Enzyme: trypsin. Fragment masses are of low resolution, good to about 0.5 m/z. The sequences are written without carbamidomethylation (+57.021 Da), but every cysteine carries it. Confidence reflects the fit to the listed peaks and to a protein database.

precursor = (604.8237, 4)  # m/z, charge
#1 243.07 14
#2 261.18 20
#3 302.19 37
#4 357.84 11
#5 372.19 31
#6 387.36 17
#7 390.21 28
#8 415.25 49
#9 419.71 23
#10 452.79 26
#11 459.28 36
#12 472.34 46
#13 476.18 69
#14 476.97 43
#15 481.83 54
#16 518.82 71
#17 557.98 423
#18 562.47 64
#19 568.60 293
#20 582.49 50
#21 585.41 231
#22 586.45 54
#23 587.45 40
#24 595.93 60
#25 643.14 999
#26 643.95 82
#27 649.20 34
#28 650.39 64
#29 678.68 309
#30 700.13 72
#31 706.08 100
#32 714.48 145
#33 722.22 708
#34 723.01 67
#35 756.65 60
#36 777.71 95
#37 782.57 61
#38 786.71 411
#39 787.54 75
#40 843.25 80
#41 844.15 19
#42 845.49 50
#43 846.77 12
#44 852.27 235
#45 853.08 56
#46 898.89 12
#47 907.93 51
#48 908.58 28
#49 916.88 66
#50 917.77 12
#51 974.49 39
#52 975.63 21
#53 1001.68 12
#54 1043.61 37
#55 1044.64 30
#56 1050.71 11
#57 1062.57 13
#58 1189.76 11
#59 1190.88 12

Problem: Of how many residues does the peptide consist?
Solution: Peptide length = 23 residues.

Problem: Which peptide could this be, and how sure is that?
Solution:
  MGILGIEMESAGLYLNAIHAGKK | 99%

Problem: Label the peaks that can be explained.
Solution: 643.14 [y12^2], 722.22 [y14^2], 557.98 [b11-H2O^2 or y10^2], 786.71 [y15^2], 678.68 [y13^2], 568.60 [y16^3], 852.27 [y16^2], 585.41 [b6], 714.48 [b7], 706.08 [y20^3], 777.71 [y15-H2O^2], 845.49 [b8], 415.25 [b4], 472.34 [b5], 974.49 [b9], 302.19 [b3], 419.71 [y8^2], 975.63 [b9 isotope]

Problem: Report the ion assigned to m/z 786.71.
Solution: m/z 786.71: y15^2, the last 15 residues (ESAGLYLNAIHAGKK), charge 2+.

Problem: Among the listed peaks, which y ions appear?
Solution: y8, y12, y13, y14, y15, y16 and y20.